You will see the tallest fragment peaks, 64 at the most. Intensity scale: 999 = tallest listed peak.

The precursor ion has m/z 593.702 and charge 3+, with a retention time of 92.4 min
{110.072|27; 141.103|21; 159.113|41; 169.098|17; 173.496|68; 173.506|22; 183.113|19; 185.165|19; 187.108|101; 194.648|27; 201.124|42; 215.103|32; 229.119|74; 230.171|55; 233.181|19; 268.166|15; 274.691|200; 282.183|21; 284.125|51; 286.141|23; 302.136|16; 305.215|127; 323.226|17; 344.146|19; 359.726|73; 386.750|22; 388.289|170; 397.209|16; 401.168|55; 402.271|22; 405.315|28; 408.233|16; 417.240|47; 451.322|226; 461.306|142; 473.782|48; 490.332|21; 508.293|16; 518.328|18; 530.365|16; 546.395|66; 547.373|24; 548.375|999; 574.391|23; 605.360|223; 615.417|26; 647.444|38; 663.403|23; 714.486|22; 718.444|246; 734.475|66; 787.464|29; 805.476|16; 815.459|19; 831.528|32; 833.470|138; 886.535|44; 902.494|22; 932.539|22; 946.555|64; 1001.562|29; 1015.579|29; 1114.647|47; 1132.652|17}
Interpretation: IK[+304.2071]GDIDVSVPK[+304.2071] [99%]
PTMs: a TMTpro tag on K2 and a TMTpro tag on K11 | Chemical formula: C68[13C]14H141N15[15N]4O23 | Calculated mass: 1778.0799 Da | Intensity explained: 70% | Backbone bonds with an ion: 8 of 10 | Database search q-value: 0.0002 | Protein: AHNAK nucleoprotein (Ahnak, E9Q616) | Measured neutral mass: 1778.084 Da
Assigned peaks:
| m/z | ion |
|---|---|
| 159.11 | internal VS-CO |
| 169.10 | internal VS-H2O |
| 187.11 | internal VS |
| 201.12 | internal DI-CO |
| 215.10 | internal DV |
| 229.12 | internal DI |
| 274.69 | y2++ |
| 284.13 | internal DVS-H2O |
| 286.14 | internal GDI |
| 302.14 | internal DVS |
| 305.22 | intact tag |
| 344.15 | internal DID |
| 359.73 | b4++ |
| 401.17 | internal GDID |
| 451.32 | y1 |
| 473.78 | b6++ |
| 490.33 | internal K[+304.2071]G |
| 530.37 | y2-H2O |
| 546.40 | b2 |
| 548.38 | y2 |
| 605.36 | internal K[+304.2071]GD |
| 647.44 | y3 |
| 718.44 | b4 |
| 734.48 | y4 |
| 831.53 | b5 |
| 946.56 | b6 |
| 1114.65 | b8-H2O |
| 1132.65 | b8 |

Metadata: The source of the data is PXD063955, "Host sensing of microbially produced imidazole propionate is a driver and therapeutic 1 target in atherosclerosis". The analysed material came from Mus musculus. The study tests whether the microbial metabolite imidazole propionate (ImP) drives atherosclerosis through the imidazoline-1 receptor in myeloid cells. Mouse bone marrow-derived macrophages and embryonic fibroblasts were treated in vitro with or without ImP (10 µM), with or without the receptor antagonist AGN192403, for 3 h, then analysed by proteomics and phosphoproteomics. The proteins were cleaved with trypsin. The mass spectrometer used was Orbitrap Fusion, with HCD as the fragmentation method.